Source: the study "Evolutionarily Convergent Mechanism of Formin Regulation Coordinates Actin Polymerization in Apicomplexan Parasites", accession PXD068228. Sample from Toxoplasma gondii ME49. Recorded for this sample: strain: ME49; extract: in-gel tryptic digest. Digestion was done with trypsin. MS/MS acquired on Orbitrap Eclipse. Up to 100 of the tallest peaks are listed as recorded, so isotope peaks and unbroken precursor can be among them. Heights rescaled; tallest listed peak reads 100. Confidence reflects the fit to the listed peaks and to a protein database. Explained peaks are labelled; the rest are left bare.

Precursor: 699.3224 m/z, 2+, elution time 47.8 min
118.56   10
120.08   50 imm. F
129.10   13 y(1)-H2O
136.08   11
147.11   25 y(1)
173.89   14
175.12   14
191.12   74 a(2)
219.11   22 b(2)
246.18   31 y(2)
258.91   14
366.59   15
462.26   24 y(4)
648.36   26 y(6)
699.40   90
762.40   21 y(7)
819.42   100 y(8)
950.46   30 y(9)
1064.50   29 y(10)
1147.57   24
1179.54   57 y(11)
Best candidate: AFDNMGNSVTDVK, 99%
Modifications: none
Calculated mass: 1396.6293 Da
Explained intensity: 72%
Cleavages seen: 9 of 12
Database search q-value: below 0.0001
From protein: mRNA export protein (TGME49_272350, A0A125YTD6)
Species: Toxoplasma gondii
Neutral mass: 1396.630 Da